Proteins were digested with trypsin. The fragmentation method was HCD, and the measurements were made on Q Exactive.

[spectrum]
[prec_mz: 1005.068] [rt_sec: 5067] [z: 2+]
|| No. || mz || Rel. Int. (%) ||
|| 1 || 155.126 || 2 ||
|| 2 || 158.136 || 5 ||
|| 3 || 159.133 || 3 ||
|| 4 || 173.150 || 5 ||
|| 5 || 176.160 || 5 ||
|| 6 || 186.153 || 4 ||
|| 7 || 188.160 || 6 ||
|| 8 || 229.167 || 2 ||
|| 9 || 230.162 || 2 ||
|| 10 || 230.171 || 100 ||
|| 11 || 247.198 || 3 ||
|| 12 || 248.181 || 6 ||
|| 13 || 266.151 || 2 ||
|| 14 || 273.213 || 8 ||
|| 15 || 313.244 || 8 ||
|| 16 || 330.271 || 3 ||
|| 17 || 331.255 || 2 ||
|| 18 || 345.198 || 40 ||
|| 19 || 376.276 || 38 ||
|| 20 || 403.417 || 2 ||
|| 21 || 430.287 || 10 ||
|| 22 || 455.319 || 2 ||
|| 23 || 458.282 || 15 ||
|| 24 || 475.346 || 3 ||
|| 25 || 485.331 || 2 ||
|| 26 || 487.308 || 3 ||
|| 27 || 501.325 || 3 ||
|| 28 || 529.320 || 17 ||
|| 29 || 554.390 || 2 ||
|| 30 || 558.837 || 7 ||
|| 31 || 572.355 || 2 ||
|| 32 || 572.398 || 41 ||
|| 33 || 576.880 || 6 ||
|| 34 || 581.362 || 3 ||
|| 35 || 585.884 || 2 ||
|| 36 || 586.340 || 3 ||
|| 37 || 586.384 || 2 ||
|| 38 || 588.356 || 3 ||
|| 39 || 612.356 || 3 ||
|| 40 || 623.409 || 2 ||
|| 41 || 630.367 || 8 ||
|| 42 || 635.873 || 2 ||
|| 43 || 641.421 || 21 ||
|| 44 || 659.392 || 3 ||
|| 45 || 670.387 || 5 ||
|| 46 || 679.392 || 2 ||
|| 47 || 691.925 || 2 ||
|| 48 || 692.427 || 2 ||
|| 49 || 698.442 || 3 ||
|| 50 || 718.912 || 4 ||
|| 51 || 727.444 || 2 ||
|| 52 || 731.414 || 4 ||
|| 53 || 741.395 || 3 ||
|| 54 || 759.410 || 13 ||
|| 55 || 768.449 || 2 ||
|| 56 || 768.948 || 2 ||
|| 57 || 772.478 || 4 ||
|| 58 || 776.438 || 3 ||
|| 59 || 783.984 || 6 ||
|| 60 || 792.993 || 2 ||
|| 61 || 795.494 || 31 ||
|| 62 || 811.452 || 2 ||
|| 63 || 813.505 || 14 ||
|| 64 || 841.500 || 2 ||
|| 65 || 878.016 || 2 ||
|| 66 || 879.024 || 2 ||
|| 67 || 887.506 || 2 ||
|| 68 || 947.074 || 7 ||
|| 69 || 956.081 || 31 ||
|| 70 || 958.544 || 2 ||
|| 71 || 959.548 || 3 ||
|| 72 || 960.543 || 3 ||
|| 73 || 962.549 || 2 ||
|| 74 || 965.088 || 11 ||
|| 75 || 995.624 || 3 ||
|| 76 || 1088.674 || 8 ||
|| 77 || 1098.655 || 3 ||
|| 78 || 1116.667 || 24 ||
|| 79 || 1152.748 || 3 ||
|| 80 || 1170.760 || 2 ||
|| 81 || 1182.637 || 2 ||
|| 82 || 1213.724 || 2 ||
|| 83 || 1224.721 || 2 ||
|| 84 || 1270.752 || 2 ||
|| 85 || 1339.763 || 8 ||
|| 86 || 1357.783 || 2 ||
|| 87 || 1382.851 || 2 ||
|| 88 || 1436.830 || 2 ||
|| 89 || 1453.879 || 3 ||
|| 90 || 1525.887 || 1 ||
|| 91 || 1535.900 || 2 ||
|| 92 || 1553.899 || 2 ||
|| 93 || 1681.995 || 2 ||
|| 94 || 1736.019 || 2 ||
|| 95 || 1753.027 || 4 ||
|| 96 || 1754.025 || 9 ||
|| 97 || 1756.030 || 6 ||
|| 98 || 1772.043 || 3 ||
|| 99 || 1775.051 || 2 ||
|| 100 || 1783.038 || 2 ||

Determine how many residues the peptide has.
12 residues in total.

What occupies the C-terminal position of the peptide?
The residue is lysine (K).

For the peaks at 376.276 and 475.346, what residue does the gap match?
The difference is 99.070, which corresponds to valine (V), residue mass 99.068.

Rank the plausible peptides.
[+229.1629]-DIATEK[+229.1629]PGS[+79.9663]PVK[+229.1629]
ID confidence: very strong

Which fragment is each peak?
230.17 → cleaved tag
345.20 → b1
376.28 → y1
430.29 → a2
455.32 → internal K[+229.1629]P
458.28 → b2
475.35 → y2
487.31 → internal EK[+229.1629]
501.33 → a3
529.32 → b3
554.39 → y3-H2O
558.84 → b6++
572.40 → y3
576.88 → y7-H3PO4++
588.36 → internal TEK[+229.1629]
612.36 → b4-H2O
630.37 → b4
635.87 → b8++
641.42 → y4-H3PO4
659.39 → internal ATEK[+229.1629]
670.39 → b9-H3PO4++
691.93 → y9-H3PO4++
692.43 → y9-H3PO4++ isotope
698.44 → y5-H3PO4
718.91 → b10-H3PO4++
727.44 → y10-H3PO4++
731.41 → a5
741.40 → b5-H2O
759.41 → b5
768.45 → b11-H3PO4++
768.95 → b11-H3PO4++ isotope
776.44 → y10++
783.98 → y11-H3PO4++
795.49 → y6-H3PO4
956.08 → precursor-H3PO4++
1088.67 → a6
1098.66 → b6-H2O
1116.67 → b6
1152.75 → y7-H3PO4
1213.72 → b7
1270.75 → b8
1339.76 → b9-H3PO4
1382.85 → y9-H3PO4
1436.83 → b10-H3PO4
1453.88 → y10-H3PO4
1535.90 → b11-H3PO4

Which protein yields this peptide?
Beta-adducin (Add2, Q9QYB8), residues 586 to 597.

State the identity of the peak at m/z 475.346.
mz=475.346; ion=y2; description=the last 2 residues (VK), charge 1+

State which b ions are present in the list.
b1, b2, b3, b4, b5, b6, b7 and b8.